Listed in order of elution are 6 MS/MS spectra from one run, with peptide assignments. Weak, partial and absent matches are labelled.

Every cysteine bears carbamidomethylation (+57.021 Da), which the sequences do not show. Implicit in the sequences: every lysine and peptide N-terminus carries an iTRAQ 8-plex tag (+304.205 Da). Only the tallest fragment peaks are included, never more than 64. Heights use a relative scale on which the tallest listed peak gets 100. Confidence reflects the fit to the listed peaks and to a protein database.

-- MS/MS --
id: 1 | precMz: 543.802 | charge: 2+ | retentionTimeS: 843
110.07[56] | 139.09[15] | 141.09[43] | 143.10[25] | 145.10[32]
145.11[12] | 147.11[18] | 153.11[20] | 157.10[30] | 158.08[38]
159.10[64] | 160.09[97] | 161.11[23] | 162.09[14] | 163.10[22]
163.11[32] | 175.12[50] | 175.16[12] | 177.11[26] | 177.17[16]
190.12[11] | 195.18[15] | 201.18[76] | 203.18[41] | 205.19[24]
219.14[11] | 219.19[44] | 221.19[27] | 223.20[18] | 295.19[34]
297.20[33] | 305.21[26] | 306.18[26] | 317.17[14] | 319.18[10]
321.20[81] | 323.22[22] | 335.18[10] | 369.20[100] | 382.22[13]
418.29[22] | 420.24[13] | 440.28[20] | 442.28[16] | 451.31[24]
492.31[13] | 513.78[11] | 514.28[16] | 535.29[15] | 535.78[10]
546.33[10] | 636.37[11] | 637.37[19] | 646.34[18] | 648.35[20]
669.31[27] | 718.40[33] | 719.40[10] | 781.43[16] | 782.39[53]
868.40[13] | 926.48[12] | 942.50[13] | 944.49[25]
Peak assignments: none made
Sequence: no confident match

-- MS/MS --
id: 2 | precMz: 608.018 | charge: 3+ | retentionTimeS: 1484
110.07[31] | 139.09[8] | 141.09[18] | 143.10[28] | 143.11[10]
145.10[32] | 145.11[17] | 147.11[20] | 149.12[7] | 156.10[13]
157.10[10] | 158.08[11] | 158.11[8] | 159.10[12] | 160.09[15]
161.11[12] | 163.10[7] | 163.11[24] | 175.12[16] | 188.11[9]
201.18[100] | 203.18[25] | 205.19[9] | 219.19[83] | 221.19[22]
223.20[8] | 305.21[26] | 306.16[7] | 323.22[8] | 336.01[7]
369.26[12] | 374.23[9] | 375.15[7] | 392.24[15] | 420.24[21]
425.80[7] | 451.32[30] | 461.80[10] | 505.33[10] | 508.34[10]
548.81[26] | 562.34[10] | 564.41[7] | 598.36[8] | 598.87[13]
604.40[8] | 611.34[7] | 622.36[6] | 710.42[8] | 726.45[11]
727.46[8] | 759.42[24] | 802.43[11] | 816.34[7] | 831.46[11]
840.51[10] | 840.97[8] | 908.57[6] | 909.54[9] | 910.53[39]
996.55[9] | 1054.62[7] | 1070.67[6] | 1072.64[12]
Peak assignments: 305.21 -> tag ion | 392.24 -> a1+ | 420.24 -> b1+ | 451.32 -> y1+ | 508.34 -> y2+ | 548.81 -> b4++ | 726.45 -> y4+
Sequence: DKEDFAGK (65%)

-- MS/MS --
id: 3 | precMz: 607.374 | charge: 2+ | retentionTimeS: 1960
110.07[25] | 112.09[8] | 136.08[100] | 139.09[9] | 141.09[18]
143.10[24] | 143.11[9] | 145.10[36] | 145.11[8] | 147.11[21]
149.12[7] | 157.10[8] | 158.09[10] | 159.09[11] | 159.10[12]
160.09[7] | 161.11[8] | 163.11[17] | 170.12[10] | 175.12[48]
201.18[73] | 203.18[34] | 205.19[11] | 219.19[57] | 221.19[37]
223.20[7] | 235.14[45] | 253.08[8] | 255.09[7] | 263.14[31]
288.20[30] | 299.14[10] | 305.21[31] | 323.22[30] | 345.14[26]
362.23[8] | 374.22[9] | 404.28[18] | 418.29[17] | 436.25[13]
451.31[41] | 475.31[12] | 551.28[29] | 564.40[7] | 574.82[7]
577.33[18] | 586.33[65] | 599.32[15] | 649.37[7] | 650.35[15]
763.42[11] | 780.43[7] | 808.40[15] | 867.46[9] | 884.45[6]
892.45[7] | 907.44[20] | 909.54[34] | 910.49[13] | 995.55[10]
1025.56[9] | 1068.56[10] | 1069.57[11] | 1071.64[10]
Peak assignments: 305.21 -> tag ion | 418.29 -> b1+ | 451.31 -> y1+ | 475.31 -> b2+ | 649.37 -> b4+ | 763.42 -> b6+
Sequence: LGSSGGK (50%)

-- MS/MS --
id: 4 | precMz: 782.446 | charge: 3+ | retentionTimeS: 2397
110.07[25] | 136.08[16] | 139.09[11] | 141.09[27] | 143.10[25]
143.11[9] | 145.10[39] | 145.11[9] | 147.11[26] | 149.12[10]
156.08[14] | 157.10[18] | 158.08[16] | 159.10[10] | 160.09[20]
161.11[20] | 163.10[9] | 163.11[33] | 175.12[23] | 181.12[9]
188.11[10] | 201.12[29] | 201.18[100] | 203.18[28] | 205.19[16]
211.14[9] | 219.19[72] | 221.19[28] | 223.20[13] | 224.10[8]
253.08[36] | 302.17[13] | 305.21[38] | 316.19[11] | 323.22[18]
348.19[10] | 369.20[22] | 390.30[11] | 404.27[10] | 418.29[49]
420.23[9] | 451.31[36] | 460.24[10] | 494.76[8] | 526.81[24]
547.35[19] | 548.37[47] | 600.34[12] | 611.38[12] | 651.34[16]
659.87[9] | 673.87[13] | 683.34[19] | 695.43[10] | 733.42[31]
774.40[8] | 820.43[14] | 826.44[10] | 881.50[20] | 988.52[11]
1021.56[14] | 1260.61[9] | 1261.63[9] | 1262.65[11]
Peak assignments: 305.21 -> tag ion | 390.30 -> a1+ | 418.29 -> b1+ | 451.31 -> y1+ | 548.37 -> y2+ | 600.34 -> y10+++ | 611.38 -> b5++ | 695.43 -> y3+ | 881.50 -> y5+
Sequence: IEKLEENGEFPK (80%)

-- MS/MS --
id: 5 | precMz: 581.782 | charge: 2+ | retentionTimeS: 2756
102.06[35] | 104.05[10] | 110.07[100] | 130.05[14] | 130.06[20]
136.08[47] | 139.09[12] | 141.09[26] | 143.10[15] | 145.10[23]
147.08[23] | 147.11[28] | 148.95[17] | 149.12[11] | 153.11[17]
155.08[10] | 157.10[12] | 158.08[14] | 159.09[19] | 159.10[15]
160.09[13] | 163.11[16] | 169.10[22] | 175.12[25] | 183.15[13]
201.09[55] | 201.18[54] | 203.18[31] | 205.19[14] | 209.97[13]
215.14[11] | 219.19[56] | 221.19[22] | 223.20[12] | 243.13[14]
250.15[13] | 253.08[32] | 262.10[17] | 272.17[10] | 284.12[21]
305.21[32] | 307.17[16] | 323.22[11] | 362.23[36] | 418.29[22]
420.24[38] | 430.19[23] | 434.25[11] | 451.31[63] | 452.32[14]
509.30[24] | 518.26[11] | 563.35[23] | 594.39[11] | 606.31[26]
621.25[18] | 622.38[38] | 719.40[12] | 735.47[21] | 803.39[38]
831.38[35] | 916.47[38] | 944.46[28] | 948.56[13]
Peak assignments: none made
Sequence: no confident match

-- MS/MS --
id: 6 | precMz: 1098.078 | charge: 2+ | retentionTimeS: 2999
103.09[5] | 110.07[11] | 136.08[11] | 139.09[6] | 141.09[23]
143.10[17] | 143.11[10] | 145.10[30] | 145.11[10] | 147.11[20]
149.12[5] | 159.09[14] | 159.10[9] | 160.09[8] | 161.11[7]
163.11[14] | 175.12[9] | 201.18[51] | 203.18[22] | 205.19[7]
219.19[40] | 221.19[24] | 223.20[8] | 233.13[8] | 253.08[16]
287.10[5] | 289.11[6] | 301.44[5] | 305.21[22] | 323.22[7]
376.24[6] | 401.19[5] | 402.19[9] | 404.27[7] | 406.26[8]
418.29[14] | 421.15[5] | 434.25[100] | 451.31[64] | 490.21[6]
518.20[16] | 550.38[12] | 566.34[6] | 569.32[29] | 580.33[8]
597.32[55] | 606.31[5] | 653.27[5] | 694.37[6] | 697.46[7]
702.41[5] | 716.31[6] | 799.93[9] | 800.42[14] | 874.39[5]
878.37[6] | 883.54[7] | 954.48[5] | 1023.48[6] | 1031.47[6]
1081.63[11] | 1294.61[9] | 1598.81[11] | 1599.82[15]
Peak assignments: 136.08 -> immonium Y | 159.09 -> immonium W | 406.26 -> a1+ | 421.15 -> PYC internal | 434.25 -> b1+ | 451.31 -> y1+ | 518.20 -> PPYC internal | 550.38 -> y2+ | 569.32 -> a2+ | 597.32 -> b2+ | 694.37 -> b3+ | 697.46 -> y3+ | 799.93 -> y10++ | 883.54 -> y4+ | 954.48 -> b5+ | 1081.63 -> y6+ | 1294.61 -> b8-H2O+ | 1598.81 -> y10+ | 1599.82 -> y10+ isotope
Sequence: EYPPYCPTWFVK (95%)
Modifications: only the fixed ones | Organism: Penaeus vannamei

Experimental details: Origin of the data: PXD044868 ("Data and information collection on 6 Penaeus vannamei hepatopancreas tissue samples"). The biological material was derived from Penaeus vannamei. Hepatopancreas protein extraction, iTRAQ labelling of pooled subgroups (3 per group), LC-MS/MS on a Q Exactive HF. Conditions of this sample: material: hepatopancreas; treatment: white spot syndrome virus infection; time: 12 h post infection. The proteins underwent trypsin digestion. Which instrument? Q Exactive HF.